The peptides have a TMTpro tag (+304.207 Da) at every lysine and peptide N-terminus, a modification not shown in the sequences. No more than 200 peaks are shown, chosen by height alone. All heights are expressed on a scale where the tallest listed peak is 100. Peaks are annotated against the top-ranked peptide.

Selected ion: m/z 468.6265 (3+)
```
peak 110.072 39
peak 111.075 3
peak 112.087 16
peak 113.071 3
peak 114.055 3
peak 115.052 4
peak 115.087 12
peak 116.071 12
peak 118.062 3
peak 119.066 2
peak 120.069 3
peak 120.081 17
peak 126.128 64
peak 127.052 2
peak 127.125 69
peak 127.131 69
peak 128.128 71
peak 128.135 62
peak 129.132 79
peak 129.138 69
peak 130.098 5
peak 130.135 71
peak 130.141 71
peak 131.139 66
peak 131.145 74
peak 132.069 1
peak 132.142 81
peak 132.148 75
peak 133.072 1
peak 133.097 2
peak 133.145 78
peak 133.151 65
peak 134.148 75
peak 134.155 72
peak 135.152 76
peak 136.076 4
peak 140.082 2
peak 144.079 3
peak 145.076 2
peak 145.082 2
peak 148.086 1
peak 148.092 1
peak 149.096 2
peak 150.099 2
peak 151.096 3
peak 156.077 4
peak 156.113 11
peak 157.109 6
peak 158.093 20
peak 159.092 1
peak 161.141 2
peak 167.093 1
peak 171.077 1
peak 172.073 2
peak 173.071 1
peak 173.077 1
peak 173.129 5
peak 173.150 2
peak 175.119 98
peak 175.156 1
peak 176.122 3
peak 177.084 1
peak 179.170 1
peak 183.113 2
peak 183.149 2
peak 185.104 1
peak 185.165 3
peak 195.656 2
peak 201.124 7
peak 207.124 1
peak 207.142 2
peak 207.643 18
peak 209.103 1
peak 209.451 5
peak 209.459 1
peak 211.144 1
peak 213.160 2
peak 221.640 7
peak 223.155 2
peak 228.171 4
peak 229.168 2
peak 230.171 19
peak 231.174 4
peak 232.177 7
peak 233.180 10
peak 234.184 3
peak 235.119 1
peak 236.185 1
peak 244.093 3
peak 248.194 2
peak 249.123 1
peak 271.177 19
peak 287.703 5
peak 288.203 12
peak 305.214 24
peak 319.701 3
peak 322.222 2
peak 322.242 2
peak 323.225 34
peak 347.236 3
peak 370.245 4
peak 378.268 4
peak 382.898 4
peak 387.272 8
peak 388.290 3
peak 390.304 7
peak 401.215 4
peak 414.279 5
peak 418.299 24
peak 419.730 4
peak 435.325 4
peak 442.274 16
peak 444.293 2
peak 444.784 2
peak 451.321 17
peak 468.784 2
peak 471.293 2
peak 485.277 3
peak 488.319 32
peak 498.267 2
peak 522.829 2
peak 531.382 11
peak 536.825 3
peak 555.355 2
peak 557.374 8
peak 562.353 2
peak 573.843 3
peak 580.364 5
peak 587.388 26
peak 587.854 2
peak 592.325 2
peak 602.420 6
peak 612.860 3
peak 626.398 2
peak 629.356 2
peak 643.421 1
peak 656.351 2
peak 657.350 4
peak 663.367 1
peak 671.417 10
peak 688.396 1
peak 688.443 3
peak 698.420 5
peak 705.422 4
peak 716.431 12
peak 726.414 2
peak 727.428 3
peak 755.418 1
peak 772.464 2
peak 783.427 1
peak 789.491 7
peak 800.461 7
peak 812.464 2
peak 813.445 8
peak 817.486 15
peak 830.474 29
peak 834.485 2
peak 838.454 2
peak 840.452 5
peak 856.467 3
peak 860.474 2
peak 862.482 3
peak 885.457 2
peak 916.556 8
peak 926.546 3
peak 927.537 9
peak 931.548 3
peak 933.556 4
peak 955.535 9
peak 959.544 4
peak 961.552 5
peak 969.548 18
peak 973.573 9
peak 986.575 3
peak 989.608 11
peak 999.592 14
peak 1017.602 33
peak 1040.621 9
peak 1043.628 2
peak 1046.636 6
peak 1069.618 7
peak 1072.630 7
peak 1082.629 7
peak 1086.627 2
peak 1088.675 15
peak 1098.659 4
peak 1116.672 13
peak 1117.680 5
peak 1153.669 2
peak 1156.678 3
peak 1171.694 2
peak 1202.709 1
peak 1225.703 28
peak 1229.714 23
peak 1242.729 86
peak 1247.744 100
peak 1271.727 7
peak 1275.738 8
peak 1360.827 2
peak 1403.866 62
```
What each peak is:
R-NH3 immonium	112.087
reporter ion	126.128
reporter ion	127.125
reporter ion	127.131
reporter ion	128.128
reporter ion	128.135
reporter ion	129.132
reporter ion	129.138
reporter ion	130.135
reporter ion	130.141
reporter ion	131.139
reporter ion	131.145
reporter ion	132.142
reporter ion	132.148
reporter ion	133.145
reporter ion	133.151
reporter ion	134.148
reporter ion	134.155
reporter ion	135.152
y1-H2O	157.109
y1-NH3	158.093
y1	175.119
y1+i	176.122
y2-NH3	271.177
b2^2	287.703
y2	288.203
cleaved tag	305.214
y3-NH3	370.245
y3	387.272
a1	390.304
b1	418.299
y4-NH3	471.293
y8-NH3^2	485.277
y4	488.319
b2-NH3	557.374
y5	587.388
b3-NH3	671.417
b3	688.443
y6-H2O	698.420
y6	716.431
a4	789.491
b4-NH3	800.461
y7-H2O	812.464
y7-NH3	813.445
b4	817.486
y7	830.474
b5	916.556
y8-NH3	969.548
y8	986.575
a6	989.608
b6-H2O	999.592
b6	1017.602
a7	1088.675
b7-H2O	1098.659
b7	1116.672
b7+i	1117.680
p	1403.866
Top candidate: LRNEVTVLR [0.99]
Error: -0.3 ppm
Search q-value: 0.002
From protein: CAP-Gly domain-containing linker protein 1 (CLIP1, P30622)
Order not fixed by the main ion series: none

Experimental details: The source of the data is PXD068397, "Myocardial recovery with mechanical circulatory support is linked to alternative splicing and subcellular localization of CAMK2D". Derived from Homo sapiens. The protein sample was treated with trypsin for digestion. The experiment used Q Exactive HF-X as its mass spectrometer. The software merged each recognised isotope cluster into one peak at charge 1.